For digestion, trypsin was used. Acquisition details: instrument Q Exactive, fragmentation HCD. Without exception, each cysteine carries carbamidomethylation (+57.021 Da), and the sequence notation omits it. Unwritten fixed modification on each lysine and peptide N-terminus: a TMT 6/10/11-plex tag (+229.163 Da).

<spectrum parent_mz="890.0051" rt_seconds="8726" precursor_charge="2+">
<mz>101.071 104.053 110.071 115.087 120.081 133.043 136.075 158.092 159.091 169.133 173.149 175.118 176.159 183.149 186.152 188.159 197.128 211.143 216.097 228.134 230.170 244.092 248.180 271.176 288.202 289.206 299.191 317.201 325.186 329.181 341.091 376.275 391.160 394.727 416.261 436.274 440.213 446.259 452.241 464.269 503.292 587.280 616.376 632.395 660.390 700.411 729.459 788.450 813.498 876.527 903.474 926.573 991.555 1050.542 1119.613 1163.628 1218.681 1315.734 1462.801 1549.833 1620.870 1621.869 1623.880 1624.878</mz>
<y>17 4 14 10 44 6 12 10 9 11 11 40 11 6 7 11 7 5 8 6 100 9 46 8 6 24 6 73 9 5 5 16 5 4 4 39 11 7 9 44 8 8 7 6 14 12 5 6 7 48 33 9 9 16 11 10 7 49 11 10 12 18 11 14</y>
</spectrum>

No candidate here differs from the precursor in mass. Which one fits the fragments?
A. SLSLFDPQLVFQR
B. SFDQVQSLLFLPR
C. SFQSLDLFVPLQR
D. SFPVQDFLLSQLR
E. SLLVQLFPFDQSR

D.

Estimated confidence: 99%
Labelled peaks: 175.12 is y1 | 288.20 is y2 | 416.26 is y3 | 503.29 is y4 | 616.38 is y5 | 729.46 is y6 | 876.53 is y7 | 991.56 is y8 | 1119.61 is y9 | 1218.68 is y10 | 1315.73 is y11 | 1462.80 is y12 | 317.20 is b1 | 464.27 is b2 | 660.39 is b4 | 788.45 is b5 | 903.47 is b6 | 1050.54 is b7 | 1163.63 is b8 | 158.09 is y1-NH3 | 271.18 is y2-NH3 | 446.26 is b2-H2O | 289.21 is a1 | 436.27 is a2 | 632.40 is a4 | 169.13 is int. PV-CO | 197.13 is int. PV | 216.10 is int. SQ | 228.13 is int. VQ | 244.09 is int. QD | 325.19 is int. PVQ | 329.18 is int. LSQ | 391.16 is int. QDF | 440.21 is int. PVQD | 587.28 is int. PVQDF | 101.07 is immonium Q | 120.08 is immonium F | 230.17 is cleaved tag